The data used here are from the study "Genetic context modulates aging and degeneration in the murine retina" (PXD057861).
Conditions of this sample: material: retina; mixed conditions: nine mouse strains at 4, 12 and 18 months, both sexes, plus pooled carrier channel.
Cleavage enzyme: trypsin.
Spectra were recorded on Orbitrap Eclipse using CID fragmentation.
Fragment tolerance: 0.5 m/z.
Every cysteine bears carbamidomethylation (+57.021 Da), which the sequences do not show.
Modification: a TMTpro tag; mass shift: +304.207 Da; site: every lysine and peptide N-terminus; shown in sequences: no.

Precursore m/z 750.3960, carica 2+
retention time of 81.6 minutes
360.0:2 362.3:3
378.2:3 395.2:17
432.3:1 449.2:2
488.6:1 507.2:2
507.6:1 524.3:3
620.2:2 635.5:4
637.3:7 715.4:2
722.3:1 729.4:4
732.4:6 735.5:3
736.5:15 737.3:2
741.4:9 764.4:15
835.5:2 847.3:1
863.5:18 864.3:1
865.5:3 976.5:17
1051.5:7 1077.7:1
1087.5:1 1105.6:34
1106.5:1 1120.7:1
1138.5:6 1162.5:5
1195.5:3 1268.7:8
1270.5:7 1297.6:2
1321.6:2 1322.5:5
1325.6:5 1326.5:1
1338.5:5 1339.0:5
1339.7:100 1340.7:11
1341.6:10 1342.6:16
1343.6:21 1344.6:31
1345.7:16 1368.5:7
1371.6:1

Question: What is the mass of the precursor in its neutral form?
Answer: From (m/z − 1.00728) × 2 we get 1498.777 Da.

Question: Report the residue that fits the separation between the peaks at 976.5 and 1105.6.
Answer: That is a gap of 129.1, so it matches glutamate (E) (residue mass 129.0).

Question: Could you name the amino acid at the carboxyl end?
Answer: It is arginine (R).

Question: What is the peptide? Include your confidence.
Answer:
1) GSWEVIEGYR [confident, 99%]

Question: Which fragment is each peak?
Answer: {"395.2": "y(3)", "524.3": "y(4)", "637.3": "y(5)", "736.5": "y(6)", "865.5": "y(7)", "1051.5": "y(8)", "1138.5": "y(9)", "362.3": "b(1)", "449.2": "b(2)", "635.5": "b(3)", "764.4": "b(4)", "863.5": "b(5)", "976.5": "b(6)", "1105.6": "b(7)", "1162.5": "b(8)", "1325.6": "b(9)", "378.2": "y(3)-NH3", "1087.5": "b(7)-H2O", "741.4": "precursor-H2O++", "737.3": "y(6) M+1", "864.3": "b(5) M+1", "1106.5": "b(7) M+1", "1326.5": "b(9) M+1"}